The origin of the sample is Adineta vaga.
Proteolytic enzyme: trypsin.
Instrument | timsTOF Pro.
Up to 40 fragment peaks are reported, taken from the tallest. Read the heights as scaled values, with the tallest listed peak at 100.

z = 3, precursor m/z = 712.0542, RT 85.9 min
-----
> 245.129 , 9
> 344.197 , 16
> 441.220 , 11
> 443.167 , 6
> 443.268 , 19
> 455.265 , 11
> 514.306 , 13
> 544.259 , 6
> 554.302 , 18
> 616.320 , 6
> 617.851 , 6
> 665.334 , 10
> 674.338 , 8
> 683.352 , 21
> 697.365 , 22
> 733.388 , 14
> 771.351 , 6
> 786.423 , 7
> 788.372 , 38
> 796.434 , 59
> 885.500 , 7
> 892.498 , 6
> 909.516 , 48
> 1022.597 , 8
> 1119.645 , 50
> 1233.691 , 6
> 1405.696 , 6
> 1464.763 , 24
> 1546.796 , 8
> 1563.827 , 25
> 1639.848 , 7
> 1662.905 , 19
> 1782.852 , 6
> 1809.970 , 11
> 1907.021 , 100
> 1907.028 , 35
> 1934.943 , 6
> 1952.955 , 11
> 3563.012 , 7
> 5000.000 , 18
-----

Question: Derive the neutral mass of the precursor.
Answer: Result 2133.141 Da; calc: (m/z − 1.00728) × 3.

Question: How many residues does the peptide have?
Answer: Its length is 18 residues.

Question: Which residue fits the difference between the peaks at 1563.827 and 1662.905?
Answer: Delta = 99.078; match: valine (V) (residue mass 99.068).

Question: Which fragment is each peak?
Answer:
y3 +HER 441.220
y4 +L 554.302
y5 +E 683.352
y6 +L 796.434
y7 +L 909.516
y7(2+) 455.265
y8 +L 1022.597
y9 +P 1119.645
y10 +N 1233.691
y11(2+) +C(cam) 697.365
y12 +A 1464.763
y13 +V 1563.827
y14 +V 1662.905
y15 +F 1809.970
y16 +P 1907.021
y5-H2O 665.334
y7-NH3 892.498
y13-NH3 1546.796
internal PF 245.129
internal PFV 344.197
internal PFVV 443.268
internal PFVVA 514.306
internal PFVVAC(cam) 674.338

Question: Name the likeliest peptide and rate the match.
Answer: NLPFVVAC(cam)NPLLLELHER - very high, 99%